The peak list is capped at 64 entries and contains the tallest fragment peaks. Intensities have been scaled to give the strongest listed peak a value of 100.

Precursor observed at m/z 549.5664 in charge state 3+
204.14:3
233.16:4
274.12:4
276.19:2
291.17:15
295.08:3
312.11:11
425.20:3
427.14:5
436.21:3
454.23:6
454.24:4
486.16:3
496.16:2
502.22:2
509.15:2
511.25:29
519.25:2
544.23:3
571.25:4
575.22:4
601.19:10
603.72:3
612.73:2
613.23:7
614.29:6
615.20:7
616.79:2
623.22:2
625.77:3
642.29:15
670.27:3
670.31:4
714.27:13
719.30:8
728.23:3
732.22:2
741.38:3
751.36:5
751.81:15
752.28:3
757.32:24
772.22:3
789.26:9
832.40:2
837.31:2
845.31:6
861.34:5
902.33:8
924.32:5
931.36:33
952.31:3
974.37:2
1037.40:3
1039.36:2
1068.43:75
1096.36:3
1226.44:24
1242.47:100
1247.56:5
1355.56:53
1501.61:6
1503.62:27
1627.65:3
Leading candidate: GSFIC(pam)HC(pam)DMGYSGK
Confidence: near certain, 99%
Mods: propionamide on C5 and propionamide on C7
Elemental formula: C69H103N19O22S3
Monoisotopic mass: 1645.6687 Da
Share of listed intensity explained: 65%
Cleavages seen: 10 of 13
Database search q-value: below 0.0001
Observed mass: 1645.677 Da
Marked peaks:
204.14:3 <none>
233.16:4 <none>
274.12:4 <b3-H2O>
276.19:2 <none>
291.17:15 <y3>
295.08:3 <none>
312.11:11 <int. C(pam)H>
425.20:3 <int. IC(pam)H>
427.14:5 <int. HC(pam)D>
436.21:3 <y4-H2O>
454.23:6 <y4>
454.24:4 <none>
486.16:3 <int. C(pam)HC(pam)>
496.16:2 <none>
502.22:2 <none>
509.15:2 <none>
511.25:29 <y5>
519.25:2 <none>
544.23:3 <none>
571.25:4 <none>
575.22:4 <none>
601.19:10 <int. C(pam)HC(pam)D>
603.72:3 <none>
612.73:2 <y10-H2O++>
613.23:7 <y10-NH3++>
614.29:6 <none>
615.20:7 <none>
616.79:2 <none>
623.22:2 <none>
625.77:3 <none>
642.29:15 <y6>
670.27:3 <none>
670.31:4 <none>
714.27:13 <none>
719.30:8 <none>
728.23:3 <none>
732.22:2 <none>
741.38:3 <none>
751.36:5 <none>
751.81:15 <y12++>
752.28:3 <none>
757.32:24 <y7>
772.22:3 <none>
789.26:9 <none>
832.40:2 <none>
837.31:2 <none>
845.31:6 <none>
861.34:5 <none>
902.33:8 <none>
924.32:5 <none>
931.36:33 <y8>
952.31:3 <none>
974.37:2 <none>
1037.40:3 <none>
1039.36:2 <none>
1068.43:75 <y9>
1096.36:3 <none>
1226.44:24 <none>
1242.47:100 <y10>
1247.56:5 <none>
1355.56:53 <y11>
1501.61:6 <none>
1503.62:27 <none>
1627.65:3 <none>

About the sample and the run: Organism of origin: Homo sapiens. Recorded for this sample: material: cerebral cortex; clinical group: Alzheimer disease; extract: sarkosyl-insoluble fraction. The proteins underwent trypsin digestion. The measurements were made on timsTOF Pro.